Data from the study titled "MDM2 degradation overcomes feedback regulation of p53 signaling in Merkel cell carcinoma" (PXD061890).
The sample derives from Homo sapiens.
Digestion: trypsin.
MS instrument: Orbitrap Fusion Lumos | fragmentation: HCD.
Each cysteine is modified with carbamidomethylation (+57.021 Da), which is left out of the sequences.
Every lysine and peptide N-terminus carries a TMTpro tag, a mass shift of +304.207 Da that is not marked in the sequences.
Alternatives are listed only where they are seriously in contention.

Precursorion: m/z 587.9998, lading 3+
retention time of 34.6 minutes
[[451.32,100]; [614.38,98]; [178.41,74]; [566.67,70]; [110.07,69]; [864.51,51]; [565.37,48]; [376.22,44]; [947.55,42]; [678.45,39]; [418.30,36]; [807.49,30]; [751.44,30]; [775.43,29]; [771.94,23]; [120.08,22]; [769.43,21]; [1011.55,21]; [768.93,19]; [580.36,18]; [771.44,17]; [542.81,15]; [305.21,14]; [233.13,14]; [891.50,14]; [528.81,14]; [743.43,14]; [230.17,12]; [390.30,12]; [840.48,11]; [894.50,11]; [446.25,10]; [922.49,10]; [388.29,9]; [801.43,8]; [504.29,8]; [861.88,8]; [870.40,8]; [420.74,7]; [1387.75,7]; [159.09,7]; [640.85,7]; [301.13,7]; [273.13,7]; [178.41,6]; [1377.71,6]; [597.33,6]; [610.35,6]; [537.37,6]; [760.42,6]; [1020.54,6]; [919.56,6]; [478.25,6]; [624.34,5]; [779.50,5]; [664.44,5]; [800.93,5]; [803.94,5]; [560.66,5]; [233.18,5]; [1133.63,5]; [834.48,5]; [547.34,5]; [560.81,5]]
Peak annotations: immonium H 110.07, immonium F 120.08, int(HY-CO) 273.13, int(HY) 301.13, cleaved tag 305.21, y3^2+ 376.22, a1 390.30, b1 418.30, y5-CH4SO^2+ 446.25, y1 451.32, y5^2+ 478.25, a2 537.37, b2 565.37, parent-CH4SO^3+ 566.67, y2 614.38, b3 678.45, y3 751.44, a4 779.50, b4 807.49, y4-CH4SO 834.48, b5 864.51, y5-CH4SO 891.50, b6-CH4SO 947.55, b6 1011.55, y6-CH4SO 1020.54, y7-CH4SO 1133.63
Proposed sequence: LFLEGM(ox)HYK [firm]
Modified residues: oxidation on M6; Elemental formula: C70[13C]14H130N14[15N]4O20S; Error: -0.3 ppm; Matched intensity: 64%; Bond coverage: 8 of 8; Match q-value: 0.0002; Organism: Homo sapiens